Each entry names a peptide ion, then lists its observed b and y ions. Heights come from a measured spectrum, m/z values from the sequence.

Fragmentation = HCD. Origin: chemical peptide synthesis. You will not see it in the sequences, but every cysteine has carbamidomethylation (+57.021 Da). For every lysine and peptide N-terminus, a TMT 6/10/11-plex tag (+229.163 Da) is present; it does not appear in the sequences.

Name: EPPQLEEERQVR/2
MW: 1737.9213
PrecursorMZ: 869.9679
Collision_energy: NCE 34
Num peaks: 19
175.119 70 y_1
274.187 20 y_2
359.213 310 b_1
402.246 40 y_3
456.266 30 b_2
558.347 50 y_4
642.339 50 y_10^2+
669.349 20 b_9^2+
681.377 20 b_4
687.390 30 y_5
690.865 999 y_11^2+
782.912 30 b_11^2+
794.461 10 b_5
816.432 40 y_6
923.504 20 b_6
1052.546 20 b_7
1181.589 20 b_8
1283.670 10 y_10
1380.723 70 y_11

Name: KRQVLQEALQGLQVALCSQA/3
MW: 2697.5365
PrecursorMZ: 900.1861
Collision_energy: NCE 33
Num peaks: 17
218.114 110 y_2
305.146 120 y_3
465.176 110 y_4
578.260 30 y_5
606.403 50 b_6^2+
670.924 100 b_7^2+
706.443 120 b_8^2+
762.985 220 b_9^2+
827.014 350 b_10^2+
855.525 529 b_11^2+
912.067 589 b_12^2+
976.096 999 b_13^2+
1025.630 519 b_14^2+
1061.149 679 b_15^2+
1117.691 260 b_16^2+
1197.706 70 b_17^2+
1241.222 40 b_18^2+

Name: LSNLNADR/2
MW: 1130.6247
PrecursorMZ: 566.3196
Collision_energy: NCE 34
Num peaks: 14
175.119 999 y_1
290.146 20 y_2
343.254 180 b_1
361.183 30 y_3
430.286 70 b_2
475.226 30 y_4
544.329 190 b_3
588.310 40 y_5
657.413 140 b_4
702.353 40 y_6
771.456 130 b_5
789.385 170 y_7
842.493 70 b_6
957.520 440 b_7

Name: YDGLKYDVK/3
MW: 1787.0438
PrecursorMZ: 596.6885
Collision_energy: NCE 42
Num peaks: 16
376.276 559 y_1
393.234 220 b_1
475.344 999 y_2
508.260 749 b_2
518.316 120 b_5^2+
555.850 70 y_5^2+
565.282 230 b_3
590.371 240 y_3
599.847 30 b_6^2+
612.392 20 y_6^2+
640.903 330 y_7^2+
657.361 589 b_7^2+
678.366 150 b_4
698.416 100 y_8^2+
706.895 50 b_8^2+
753.434 240 y_4

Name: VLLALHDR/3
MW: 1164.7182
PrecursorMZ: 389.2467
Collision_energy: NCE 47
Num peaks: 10
175.119 480 y_1
214.106 110 y_3^2+
290.146 190 y_2
329.239 999 b_1
427.205 130 y_3
442.323 629 b_2
540.289 40 y_4
555.407 150 b_3
611.326 40 y_5
626.444 10 b_4

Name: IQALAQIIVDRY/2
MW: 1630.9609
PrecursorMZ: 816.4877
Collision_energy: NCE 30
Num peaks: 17
338.182 999 y_2
343.254 699 b_1
471.313 400 b_2
542.350 300 b_3
655.434 300 b_4
665.362 100 y_5
725.951 400 b_11^2+
726.471 500 b_5
854.530 300 b_6
906.504 100 y_7
967.614 300 b_7
977.541 200 y_8
1080.698 100 b_8
1090.625 200 y_9
1161.663 200 y_10
1289.721 400 y_11
1294.793 200 b_10

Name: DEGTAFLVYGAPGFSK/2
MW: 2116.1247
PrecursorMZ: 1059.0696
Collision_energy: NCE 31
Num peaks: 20
345.197 100 b_1
376.276 230 y_1
463.308 170 y_2
474.240 130 b_2
531.261 40 b_3
632.309 120 b_4
703.346 250 b_5
764.450 999 y_5
835.488 140 y_6
850.414 350 b_6
892.509 460 y_7
963.498 460 b_7
1055.572 659 y_8
1062.567 629 b_8
1154.641 290 y_9
1225.630 240 b_9
1267.725 140 y_10
1282.652 180 b_10
1353.689 440 b_11
1643.899 50 y_14